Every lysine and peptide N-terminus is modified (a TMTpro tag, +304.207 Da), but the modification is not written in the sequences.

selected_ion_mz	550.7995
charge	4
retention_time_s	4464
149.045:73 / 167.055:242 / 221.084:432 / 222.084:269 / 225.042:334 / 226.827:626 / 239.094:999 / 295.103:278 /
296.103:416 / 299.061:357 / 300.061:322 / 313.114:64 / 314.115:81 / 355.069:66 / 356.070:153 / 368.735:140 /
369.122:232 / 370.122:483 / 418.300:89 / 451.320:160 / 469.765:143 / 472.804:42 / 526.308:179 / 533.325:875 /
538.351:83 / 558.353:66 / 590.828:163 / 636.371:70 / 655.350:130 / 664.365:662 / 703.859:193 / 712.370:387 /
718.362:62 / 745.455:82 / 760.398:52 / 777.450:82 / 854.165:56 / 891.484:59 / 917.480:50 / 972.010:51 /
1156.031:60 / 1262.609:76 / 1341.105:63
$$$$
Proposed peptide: LDMLNEELSDKER
Conf.: very strong
Modified residues: only the fixed ones; Molecular formula: C81[13C]14H160N20[15N]4O32S; Theoretical neutral mass: 2199.1702 Da; Precursor error: -0.6 ppm; Matched intensity: 33%; Bond coverage: 9 of 12; Measured neutral mass: 2199.169 Da; Residues whose order the peaks leave open: S9-D10, K11-R13
Peak identities: y3++ 368.735, y5++ 469.765, y6++ 526.308, y7++ 590.828, y8++ 655.350, y9++ 712.370, b1 418.300, b2 533.325, b3 664.365, b4 777.450, y9-NH3++ 703.859, y10-NH3++ 760.398, a3 636.371

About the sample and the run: The proteins underwent trypsin digestion. The data come from Orbitrap Fusion Lumos.